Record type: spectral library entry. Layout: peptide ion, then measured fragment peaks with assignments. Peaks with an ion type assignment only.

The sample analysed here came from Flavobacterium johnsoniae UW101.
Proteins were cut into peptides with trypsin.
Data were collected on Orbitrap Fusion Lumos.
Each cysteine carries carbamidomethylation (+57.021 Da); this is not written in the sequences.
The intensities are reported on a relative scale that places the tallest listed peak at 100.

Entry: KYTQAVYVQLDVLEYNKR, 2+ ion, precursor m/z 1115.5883
175.117   38.8% = y1;
580.318   24.2% = y4;
663.381   20.3% = a6;
691.375   18.5% = b6;
921.512   78.3% = y7;
1149.619   35.1% = y9;
1277.675   66.9% = y10;
1376.745   55.0% = y11;
1539.805   100.0% = y12;
1638.869   27.6% = y13;
1639.871   46.9% = y13 isotope;
1709.905   37.7% = y14
Match probability: 99%

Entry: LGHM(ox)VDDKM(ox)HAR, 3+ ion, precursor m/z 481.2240
175.117   47.0% = y1;
192.110   30.0% = y3++;
246.155   20.0% = y2;
297.676   19.2% = y5-CH4SO++;
308.170   48.0% = b3;
329.674   59.4% = y5++;
355.188   47.1% = y6-CH4SO++;
383.213   87.8% = y3;
387.187   43.4% = y6++;
443.530   44.5% = y11+++;
459.893   48.1% = parent-CH4SO+++;
466.250   100.0% = y4-CH4SO;
530.247   56.3% = y4;
669.299   24.2% = b6;
824.394   25.9% = y7-CH4SO
Match probability: 99%

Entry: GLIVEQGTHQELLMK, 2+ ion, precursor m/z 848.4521
143.117   25.3% = a2;
147.112   40.1% = y1;
171.112   30.9% = b2;
185.164   19.3% = int. IV-CO;
213.159   11.8% = int. IV;
229.117   11.3% = int. VE;
278.152   45.4% = y2;
284.196   100.0% = b3;
383.264   13.7% = b4;
391.235   15.6% = y3;
504.320   16.9% = y4;
761.418   17.8% = y6;
898.476   22.2% = y7;
999.520   9.6% = y8;
1056.544   37.9% = y9;
1167.574   28.9% = y10-NH3;
1192.589   29.6% = b11;
1295.632   16.1% = y11-H2O;
1305.675   16.6% = b12;
1313.642   30.9% = y11;
1412.712   19.4% = y12
Match probability: 99%

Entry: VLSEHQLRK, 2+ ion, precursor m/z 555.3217
110.070   22.7% = imm H;
129.102   17.2% = y1-H2O;
185.164   57.0% = a2;
213.158   20.1% = b2;
341.210   15.6% = y5++;
449.247   62.5% = y7++;
505.789   39.1% = y8++;
544.356   14.6% = y4;
681.412   31.3% = y5;
810.453   15.9% = y6;
897.484   100.0% = y7
Match probability: 99%